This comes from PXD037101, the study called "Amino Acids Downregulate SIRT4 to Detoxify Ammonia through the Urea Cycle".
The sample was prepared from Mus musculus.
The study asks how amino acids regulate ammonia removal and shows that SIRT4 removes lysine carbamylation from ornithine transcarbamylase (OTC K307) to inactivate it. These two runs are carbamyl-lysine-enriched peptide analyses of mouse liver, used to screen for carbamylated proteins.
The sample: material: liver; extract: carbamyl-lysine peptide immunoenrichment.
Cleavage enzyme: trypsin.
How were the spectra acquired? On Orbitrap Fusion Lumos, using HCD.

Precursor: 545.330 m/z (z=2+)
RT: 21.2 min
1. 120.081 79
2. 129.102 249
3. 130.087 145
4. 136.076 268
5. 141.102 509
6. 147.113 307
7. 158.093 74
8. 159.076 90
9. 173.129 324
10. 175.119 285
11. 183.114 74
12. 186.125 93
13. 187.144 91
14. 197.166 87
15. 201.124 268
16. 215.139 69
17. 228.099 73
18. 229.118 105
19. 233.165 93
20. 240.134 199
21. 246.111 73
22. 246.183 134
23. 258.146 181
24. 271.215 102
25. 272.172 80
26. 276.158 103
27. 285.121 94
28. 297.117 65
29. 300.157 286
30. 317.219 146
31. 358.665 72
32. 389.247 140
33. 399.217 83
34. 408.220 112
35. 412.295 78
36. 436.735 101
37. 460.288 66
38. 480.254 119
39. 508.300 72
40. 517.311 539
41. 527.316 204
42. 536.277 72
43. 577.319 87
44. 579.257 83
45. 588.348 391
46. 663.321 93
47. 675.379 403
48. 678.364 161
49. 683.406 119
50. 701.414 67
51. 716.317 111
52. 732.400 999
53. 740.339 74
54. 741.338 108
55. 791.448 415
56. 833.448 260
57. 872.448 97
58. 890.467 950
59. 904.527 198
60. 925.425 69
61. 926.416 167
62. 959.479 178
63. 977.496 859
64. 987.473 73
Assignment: K[Carbamidomethyl]IITSTLEK
ID confidence: 80%
Runners-up: [Carbamidomethyl]-KIITSTLEK (10%)
The fragments leave the site open.
Organism: Mus musculus
Fragment ions (top candidate): {"y1-H2O": 129.102, "y1-NH3": 130.087, "y1": 147.113, "y2-H2O": 258.146, "a2": 271.215, "y2": 276.158, "y3": 389.247, "b3": 412.295, "y5": 577.319, "y6": 678.364, "b6-H2O": 683.406, "b6": 701.414, "y7": 791.448, "y8": 904.527}